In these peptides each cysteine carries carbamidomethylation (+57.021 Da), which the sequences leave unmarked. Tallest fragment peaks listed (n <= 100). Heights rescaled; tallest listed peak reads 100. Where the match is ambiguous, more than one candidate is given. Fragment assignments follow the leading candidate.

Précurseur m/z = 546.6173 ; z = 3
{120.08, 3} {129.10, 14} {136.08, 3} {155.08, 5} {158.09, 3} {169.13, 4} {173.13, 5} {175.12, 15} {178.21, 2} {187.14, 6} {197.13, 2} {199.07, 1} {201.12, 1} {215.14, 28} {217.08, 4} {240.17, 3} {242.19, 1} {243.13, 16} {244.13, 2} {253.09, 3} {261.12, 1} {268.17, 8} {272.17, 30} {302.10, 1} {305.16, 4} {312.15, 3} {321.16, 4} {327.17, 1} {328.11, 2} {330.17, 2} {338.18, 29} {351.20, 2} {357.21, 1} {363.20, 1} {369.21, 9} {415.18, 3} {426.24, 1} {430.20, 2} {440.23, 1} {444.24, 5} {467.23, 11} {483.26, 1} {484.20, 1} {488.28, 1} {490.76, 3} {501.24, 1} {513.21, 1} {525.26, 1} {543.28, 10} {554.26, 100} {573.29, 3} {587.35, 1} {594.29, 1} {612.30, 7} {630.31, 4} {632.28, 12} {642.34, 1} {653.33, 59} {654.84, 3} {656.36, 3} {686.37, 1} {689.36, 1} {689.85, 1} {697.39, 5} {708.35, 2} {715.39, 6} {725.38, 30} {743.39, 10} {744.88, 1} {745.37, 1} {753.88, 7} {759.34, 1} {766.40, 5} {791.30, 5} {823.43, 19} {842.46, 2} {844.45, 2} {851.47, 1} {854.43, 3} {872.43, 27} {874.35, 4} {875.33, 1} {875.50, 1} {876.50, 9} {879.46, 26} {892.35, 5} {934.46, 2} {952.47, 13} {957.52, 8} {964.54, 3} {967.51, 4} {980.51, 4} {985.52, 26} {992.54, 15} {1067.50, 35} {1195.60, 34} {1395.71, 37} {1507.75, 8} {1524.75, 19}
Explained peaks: y1 +R (175.12), y2 +Y (338.18), y3 +E (467.23), y4 +S (554.26), y5 +V (653.33), y5++ (327.17), y7 +GL (823.43), y8 +E (952.47), y9 +D (1067.50), y10 +K (1195.60), y11++ +L (654.84), y12 +S (1395.71), y13 +E (1524.75), b2 +LE (243.13), b3 +S (330.17), b6 +LKD (686.37), b8 +EG (872.43), b9 +L (985.52), y1-NH3 (158.09), y2-NH3 (321.16), y8-H2O (934.46), y12-H2O++ (689.36), y12-NH3++ (689.85), b3-H2O (312.15), b8-H2O (854.43), b9-H2O (967.51), a2 (215.14), a8 (844.45), a9 (957.52), SL-CO internal (173.13), ES-H2O internal (199.07), SL internal (201.12), ES internal (217.08), LK internal (242.19), DEG internal (302.10), LKD internal (357.21), DEGL internal (415.18), KDEG internal (430.20), SLKD internal (444.24), imm. Y (136.08)
Peptide: LESLKDEGLVSEYR (confidence 0.99)
Modified residues: none
Monoisotopic mass: 1636.8308 Da
Precursor mass error: -0.5 ppm
Intensity explained: 64%
Cleavages seen: 13 of 13
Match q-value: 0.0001
Protein match: Pleckstrin homology domain-containing family F member 2 isoform X1 (LOC113494918, A0A7E5VLN8)
Residues: 87-100
Taxon: Trichoplusia ni
Measured neutral mass: 1636.830 Da
Stretches of unproven order: none

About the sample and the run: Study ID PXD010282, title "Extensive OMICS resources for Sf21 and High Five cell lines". Species in the dataset: Spodoptera frugiperda and Trichoplusia ni. Sample details: strain: High Five; material: cells; extract: tryptic peptides, high pH reversed-phase prefractionated; method: MaxQuant Andromeda peak list, HCD FTMS. Digestion: trypsin. Fragment m/z values are singly charged equivalents where a charge could be assigned, and as recorded otherwise.